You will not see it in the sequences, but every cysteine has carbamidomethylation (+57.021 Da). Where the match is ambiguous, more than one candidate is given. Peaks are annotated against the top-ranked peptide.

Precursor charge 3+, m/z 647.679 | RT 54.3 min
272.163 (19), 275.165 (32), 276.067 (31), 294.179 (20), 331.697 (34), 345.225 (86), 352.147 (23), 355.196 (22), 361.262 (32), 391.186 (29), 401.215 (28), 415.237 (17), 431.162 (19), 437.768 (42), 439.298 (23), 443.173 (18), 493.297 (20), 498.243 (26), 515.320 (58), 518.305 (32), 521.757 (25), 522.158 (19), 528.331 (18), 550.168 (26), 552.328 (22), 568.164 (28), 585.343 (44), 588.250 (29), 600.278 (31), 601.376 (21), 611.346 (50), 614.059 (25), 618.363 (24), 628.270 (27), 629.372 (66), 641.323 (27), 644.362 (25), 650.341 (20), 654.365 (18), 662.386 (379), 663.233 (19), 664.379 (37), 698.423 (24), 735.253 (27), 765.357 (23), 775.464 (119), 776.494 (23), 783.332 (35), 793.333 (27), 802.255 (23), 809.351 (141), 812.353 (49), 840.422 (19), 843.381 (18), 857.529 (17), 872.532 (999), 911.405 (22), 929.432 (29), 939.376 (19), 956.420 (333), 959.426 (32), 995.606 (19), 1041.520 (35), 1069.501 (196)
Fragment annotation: 515.320 [y5]; 662.386 [y6 +F]; 331.697 [y6^2]; 775.464 [y7 +L]; 872.532 [y8 +P]; 809.351 [b6]; 956.420 [b7 +F]; 1069.501 [b8 +I]; 628.270 [b5-H2O]; 840.422 [b14-H2O^2]; 272.163 [internal-GLT]; 276.067 [internal-CD]; 415.237 [internal-PLFG]
Candidates:
- KIECDYFIPLFGLTPK [90%]
PTMs: only the fixed ones | Molecular formula: C93H141N19O24S | Theoretical neutral mass: 1940.0118 Da | Intensity explained: 62% | Bond coverage: 6 of 15 | From protein: Ferredoxin--NADP reductase (Fjoh_1507, A5FJT9) | Protein's organism: Flavobacterium johnsoniae | Observed mass: 1940.015 Da

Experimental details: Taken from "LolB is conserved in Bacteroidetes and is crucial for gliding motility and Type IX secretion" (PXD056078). Sample: Flavobacterium johnsoniae. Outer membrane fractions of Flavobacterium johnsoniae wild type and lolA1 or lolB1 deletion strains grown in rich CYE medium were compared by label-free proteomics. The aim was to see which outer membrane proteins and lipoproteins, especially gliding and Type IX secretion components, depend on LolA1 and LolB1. Proteolytic enzyme: trypsin. Measured on timsTOF Pro.